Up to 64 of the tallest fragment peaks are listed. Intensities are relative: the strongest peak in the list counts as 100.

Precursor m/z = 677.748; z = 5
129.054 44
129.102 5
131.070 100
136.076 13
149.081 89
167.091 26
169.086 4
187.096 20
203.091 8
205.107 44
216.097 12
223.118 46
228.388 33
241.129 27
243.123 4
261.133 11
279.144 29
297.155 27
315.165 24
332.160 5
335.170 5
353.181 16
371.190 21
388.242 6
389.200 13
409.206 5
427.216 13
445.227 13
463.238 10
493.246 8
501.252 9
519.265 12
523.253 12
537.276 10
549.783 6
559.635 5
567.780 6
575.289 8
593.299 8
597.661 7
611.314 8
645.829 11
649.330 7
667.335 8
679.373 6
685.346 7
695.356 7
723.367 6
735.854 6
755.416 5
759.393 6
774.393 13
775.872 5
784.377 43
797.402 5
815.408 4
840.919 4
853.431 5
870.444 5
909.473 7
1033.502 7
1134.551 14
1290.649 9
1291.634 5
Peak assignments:
- 388.242: y_3 +GRR
- 493.246: y_9^2+
- 549.783: y_10^2+ +I
- 735.854: y_13^2+ +DEQ
- 784.377: y_14^2+ +P
- 523.253: y_14^3+
- 840.919: y_15^2+ +I
- 775.872: y_14-NH3^2+
- 774.393: b_7-H2O
- 136.076: Y immonium
Putative peptide: LNGHQLENHALKVSYIPDEQIAQGPEN[+0.9840]GRR
Estimated confidence: 55%
Also possible: none

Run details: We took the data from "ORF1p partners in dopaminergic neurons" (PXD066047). The study covers Homo sapiens and Mus musculus. The sample: material: differentiated dopaminergic neurons. Proteins were subjected to digestion with trypsin. Spectra were acquired by HCD fragmentation; the instrument was Orbitrap Exploris 480.